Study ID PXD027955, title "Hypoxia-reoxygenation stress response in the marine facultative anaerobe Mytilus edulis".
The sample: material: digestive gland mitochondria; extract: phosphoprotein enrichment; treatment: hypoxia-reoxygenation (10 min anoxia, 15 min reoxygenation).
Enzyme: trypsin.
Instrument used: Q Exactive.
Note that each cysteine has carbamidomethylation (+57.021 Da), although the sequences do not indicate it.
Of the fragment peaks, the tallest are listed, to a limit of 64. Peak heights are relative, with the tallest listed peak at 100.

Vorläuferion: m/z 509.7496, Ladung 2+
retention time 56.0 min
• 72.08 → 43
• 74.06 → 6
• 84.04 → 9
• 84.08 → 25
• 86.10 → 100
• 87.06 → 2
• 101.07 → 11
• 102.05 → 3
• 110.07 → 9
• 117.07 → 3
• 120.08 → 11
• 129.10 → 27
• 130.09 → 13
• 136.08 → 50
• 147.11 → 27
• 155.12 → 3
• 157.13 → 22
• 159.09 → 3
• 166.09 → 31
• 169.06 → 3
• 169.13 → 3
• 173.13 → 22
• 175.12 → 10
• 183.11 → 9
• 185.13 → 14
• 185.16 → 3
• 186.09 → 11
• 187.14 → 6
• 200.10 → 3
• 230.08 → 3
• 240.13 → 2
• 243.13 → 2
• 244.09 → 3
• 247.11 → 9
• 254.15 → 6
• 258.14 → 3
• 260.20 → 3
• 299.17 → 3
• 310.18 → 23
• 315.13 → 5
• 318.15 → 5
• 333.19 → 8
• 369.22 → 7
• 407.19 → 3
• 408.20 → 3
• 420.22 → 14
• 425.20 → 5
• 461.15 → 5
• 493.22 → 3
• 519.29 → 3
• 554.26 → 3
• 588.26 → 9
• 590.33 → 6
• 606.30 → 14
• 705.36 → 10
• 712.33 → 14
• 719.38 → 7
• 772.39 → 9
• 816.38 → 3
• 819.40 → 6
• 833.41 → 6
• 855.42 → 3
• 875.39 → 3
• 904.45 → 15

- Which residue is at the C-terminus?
  K = lysine.

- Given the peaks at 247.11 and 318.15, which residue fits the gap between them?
  Difference 71.04, in line with alanine (A) (residue mass 71.04).

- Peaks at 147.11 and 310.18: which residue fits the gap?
  They sit 163.07 apart, and that matches tyrosine (Y) (residue mass 163.06).

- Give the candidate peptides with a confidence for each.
  * VM[+15.9949]AIYDYK (0.99)

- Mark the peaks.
  147.11 is y1, 310.18 is y2, 425.20 is y3, 588.26 is y4, 772.39 is y6, 247.11 is b2, 318.15 is b3, 129.10 is y1-H2O, 130.09 is y1-NH3, 407.19 is y3-H2O, 855.42 is y7-CH4SO, 183.11 is b2-CH4SO, 254.15 is b3-CH4SO, 157.13 is int. AI-CO, 185.13 is int. AI, 72.08 is imm V, 84.08 is imm K-NH3, 86.10 is imm L/I, 136.08 is imm Y
Probably mixed in: ANLIICGTR, 2+, precursor 509.28. Ions: 175.12 is y1, 186.09 is b2, 299.17 is b3, 333.19 is y3, 606.30 is y5, 719.38 is y6